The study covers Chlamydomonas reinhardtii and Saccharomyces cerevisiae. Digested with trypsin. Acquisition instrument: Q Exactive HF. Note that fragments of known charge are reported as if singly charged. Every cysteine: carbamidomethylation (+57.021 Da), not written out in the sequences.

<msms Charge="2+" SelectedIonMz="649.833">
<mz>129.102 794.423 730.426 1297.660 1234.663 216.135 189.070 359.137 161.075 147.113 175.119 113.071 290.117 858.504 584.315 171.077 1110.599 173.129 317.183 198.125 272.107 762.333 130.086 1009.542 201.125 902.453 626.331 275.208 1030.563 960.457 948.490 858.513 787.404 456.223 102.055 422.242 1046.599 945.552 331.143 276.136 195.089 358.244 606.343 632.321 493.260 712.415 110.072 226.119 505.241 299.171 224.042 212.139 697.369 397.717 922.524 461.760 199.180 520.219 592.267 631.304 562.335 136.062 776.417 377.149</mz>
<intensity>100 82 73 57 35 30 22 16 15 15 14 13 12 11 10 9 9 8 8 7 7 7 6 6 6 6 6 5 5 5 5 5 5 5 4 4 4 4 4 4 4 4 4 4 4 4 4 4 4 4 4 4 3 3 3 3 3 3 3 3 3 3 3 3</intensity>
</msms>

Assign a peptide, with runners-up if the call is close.
GMTSKPAGFM(ox)KK [0.99]

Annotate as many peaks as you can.
129.10 y1-H2O; 794.42 y7; 730.43 y7-CH4SO; 189.07 b2; 359.14 b4-H2O; 161.08 a2; 147.11 y1; 290.12 b3; 1110.60 y10; 317.18 int TSK; 272.11 b3-H2O; 130.09 y1-NH3; 1009.54 y9; 626.33 y5; 275.21 y2; 960.46 b10-CH4SO; 422.24 y3; 1046.60 y10-CH4SO; 945.55 y9-CH4SO; 276.14 int AGF; 358.24 y3-CH4SO; 226.12 int PAG; 505.24 b5; 299.17 int TSK-H2O; 697.37 y6; 397.72 y7^2+; 922.52 y8; 461.76 y8^2+; 520.22 int PAGFM(ox); 562.34 y5-CH4SO; 377.15 b4